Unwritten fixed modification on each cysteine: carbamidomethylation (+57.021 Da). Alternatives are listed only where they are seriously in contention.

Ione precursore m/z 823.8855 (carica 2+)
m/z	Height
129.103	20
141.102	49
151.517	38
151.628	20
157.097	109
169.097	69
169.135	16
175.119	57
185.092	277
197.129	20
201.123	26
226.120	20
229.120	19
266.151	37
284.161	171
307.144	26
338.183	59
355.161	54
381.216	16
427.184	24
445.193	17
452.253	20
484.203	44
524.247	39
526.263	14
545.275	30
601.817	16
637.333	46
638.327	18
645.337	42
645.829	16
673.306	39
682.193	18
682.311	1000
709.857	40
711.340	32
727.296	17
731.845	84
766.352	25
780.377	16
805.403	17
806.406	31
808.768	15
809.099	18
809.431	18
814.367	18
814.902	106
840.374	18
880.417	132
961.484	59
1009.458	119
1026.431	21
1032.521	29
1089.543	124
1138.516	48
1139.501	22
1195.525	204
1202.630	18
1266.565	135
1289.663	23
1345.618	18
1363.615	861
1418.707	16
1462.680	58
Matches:
#1 SPVPAGEEGGELGEYR (0.99)
Chemical formula: C70H107N19O27 | Monoisotopic mass: 1645.7584 Da | Intensity explained: 78% | Backbone bonds with an ion: 11 of 15 | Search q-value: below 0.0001 | Observed mass: 1645.756 Da | Order not fixed by the main ion series: G6-E7, G9-E11, G13-E14
Identified fragments: [(141.102, "PA-CO internal"), (157.097, "a2"), (169.097, "PA internal"), (169.135, "PV-CO internal"), (175.119, "y1"), (185.092, "b2"), (197.129, "PV internal"), (226.120, "PAG internal"), (266.151, "b3-H2O"), (284.161, "b3"), (338.183, "y2"), (355.161, "PAGE internal"), (381.216, "b4"), (452.253, "b5"), (484.203, "PAGEE internal"), (524.247, "y4"), (637.333, "y5"), (673.306, "y13-H2O 2+"), (682.311, "y13 2+"), (731.845, "y14 2+"), (780.377, "y15 2+"), (880.417, "y8"), (1009.458, "y9"), (1195.525, "y11"), (1266.565, "y12"), (1345.618, "y13-H2O"), (1363.615, "y13"), (1462.680, "y14")]
Probable co-eluting peptide: EVESIGAHLNAYSTR/2 at m/z 823.91, with b2 229.120, b4 445.193, y4 526.263, y6 711.340, y8 961.484, y9 1032.521, y10 1089.543, y11 1202.630, y12 1289.663, y13 1418.707

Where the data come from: Organism: Mus musculus. Nuclear/cytoplasmic protein kit extraction, sonication, acetone precipitation, trypsin digestion, DTT/IAA; nanoLC (EASY-nLC 1200, 25 cm C18, 90 min gradient) on Orbitrap Exploris 480 with FAIMS (-45/-65 V), DDA top-25 HCD. The protease used was trypsin. Peptides were fragmented with HCD and the spectra were recorded on Orbitrap Exploris 480.